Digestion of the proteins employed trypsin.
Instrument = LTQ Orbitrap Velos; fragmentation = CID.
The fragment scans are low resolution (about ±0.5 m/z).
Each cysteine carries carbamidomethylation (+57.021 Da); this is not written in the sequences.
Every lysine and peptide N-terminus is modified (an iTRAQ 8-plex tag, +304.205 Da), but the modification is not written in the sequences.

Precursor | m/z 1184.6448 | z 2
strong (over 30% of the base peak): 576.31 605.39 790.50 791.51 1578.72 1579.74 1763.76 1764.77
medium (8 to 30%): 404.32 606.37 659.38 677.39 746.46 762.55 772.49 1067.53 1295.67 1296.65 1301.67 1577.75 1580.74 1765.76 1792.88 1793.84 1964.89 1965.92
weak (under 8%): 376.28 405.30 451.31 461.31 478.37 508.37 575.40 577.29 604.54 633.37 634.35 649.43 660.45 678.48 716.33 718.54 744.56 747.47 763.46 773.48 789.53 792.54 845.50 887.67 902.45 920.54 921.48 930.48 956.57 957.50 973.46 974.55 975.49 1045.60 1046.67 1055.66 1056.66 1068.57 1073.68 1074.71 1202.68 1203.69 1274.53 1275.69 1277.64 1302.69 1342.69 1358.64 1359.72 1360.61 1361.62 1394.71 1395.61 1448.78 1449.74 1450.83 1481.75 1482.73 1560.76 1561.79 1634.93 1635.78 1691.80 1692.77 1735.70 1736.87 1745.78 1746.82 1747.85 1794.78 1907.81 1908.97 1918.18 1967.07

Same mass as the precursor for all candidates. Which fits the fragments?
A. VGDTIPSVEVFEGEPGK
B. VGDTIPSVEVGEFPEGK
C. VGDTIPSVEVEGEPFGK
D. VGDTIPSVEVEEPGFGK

A. Matches (b and y ions) = 30 for A, 25 for B, 23 for C and 23 for D.

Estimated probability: 99%
Peak labels: 1578.72 = y12+; 1579.74 = y12+ iso1; 605.39 = y3+; 790.50 = b5+; 1763.76 = b14+; 1764.77 = b14+ iso1; 576.31 = b3+; 1792.88 = y14+; 772.49 = b5-H2O+; 677.39 = b4+; 659.38 = b4-H2O+; 1577.75 = b12+; 1793.84 = y14+ iso1; 1295.67 = y9+; 1067.53 = y7+; 404.32 = b1+; 1965.92 = y16+ iso1; 1301.67 = b10+; 762.55 = a5+; 1964.89 = y16+; 1296.65 = y9+ iso1; 606.37 = y3+ iso1; 577.29 = b3+ iso1; 1202.68 = b9+; 1073.68 = b8+; 1302.69 = b10+ iso1; 451.31 = y1+; 1055.66 = b8-H2O+; 1691.80 = y13+; 1692.77 = y13+ iso1; 920.54 = y6+; 1068.57 = y7+ iso1; 678.48 = b4+ iso1; 1448.78 = b11+; 1449.74 = b11+ iso1; 974.55 = b7+; 660.45 = b4-H2O+ iso1; 1203.69 = b9+ iso1; 1745.78 = b14-H2O+; 1634.93 = b13+; 461.31 = b2+; 1277.64 = y9-H2O+; 975.49 = b7+ iso1; 1481.75 = y11+; 956.57 = b7-H2O+; 1635.78 = b13+ iso1; 902.45 = y6-H2O+; 1056.66 = b8-H2O+ iso1; 921.48 = y6+ iso1; 1394.71 = y10+; 1482.73 = y11+ iso1; 1074.71 = b8+ iso1; 649.43 = a4+; 376.28 = a1+; 508.37 = y2+; 405.30 = b1+ iso1; 957.50 = b7-H2O+ iso1; 1395.61 = y10+ iso1